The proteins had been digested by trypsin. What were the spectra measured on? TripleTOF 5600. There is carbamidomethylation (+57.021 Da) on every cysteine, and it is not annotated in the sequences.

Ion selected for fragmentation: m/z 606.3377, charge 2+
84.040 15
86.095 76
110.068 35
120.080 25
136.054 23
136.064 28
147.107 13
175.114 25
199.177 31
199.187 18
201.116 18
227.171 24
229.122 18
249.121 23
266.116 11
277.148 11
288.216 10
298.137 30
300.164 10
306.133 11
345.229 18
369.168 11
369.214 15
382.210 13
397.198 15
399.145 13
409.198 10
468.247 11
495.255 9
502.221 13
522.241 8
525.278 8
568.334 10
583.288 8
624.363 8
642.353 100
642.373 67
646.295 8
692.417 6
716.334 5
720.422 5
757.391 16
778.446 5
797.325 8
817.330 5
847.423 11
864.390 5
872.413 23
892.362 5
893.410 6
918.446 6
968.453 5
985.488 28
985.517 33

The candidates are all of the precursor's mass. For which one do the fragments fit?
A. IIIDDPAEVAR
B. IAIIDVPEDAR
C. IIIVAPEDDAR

Chosen: A (IIIDDPAEVAR).

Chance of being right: 0.99
Marked peaks: y3 (345.229), y6 (642.353), y7 (757.391), y8 (872.413), y9 (985.488), y9-NH3 (968.453), a2 (199.177), internal PAEVA (468.247), immonium L/I (86.095)